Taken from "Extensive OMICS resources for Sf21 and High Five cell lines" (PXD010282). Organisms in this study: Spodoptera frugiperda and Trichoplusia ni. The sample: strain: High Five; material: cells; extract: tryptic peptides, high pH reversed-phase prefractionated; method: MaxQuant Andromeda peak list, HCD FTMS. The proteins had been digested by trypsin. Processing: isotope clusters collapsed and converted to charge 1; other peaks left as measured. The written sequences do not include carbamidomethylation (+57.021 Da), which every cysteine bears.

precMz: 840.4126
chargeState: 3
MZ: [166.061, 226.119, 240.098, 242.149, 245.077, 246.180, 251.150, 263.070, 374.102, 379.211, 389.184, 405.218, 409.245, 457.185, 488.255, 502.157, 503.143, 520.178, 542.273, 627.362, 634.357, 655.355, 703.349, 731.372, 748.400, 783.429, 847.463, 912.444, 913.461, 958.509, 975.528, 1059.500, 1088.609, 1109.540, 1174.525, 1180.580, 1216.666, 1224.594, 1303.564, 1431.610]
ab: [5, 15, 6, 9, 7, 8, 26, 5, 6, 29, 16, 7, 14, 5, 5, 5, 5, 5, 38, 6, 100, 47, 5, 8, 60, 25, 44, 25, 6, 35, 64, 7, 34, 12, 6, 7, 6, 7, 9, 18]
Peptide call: LHQYIQEM[Oxidation]DEQIQVNPQYVK [0.99]
Calculated monoisotopic mass: 2518.2162 Da
Precursor mass error: -0.1 ppm
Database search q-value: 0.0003
Taxon: Trichoplusia ni
Measured neutral mass: 2518.216 Da
Order taken from the database: L1-H2, Q6-E7, P16-Q17, V19-K20
Ions assigned: 246.180 y2+ +VK; 409.245 y3+ +Y; 634.357 y5+ +PQ; 748.400 y6+ +N; 847.463 y7+ +V; 975.528 y8+ +Q; 1088.609 y9+ +I; 1216.666 y10+ +Q; 251.150 b2+ +LH; 379.211 b3+ +Q; 542.273 b4+ +Y; 655.355 b5+ +I; 912.444 b7+ +QE; 1059.500 b8+ +M[Oxidation]; 1174.525 b9+ +D; 1303.564 b10+ +E; 1431.610 b11+ +Q; 731.372 y6-NH3+; 958.509 y8-NH3+; 627.362 a5+; 226.119 internal PQ; 242.149 internal IQ; 245.077 internal DE; 263.070 internal M[Oxidation]D; 389.184 internal PQY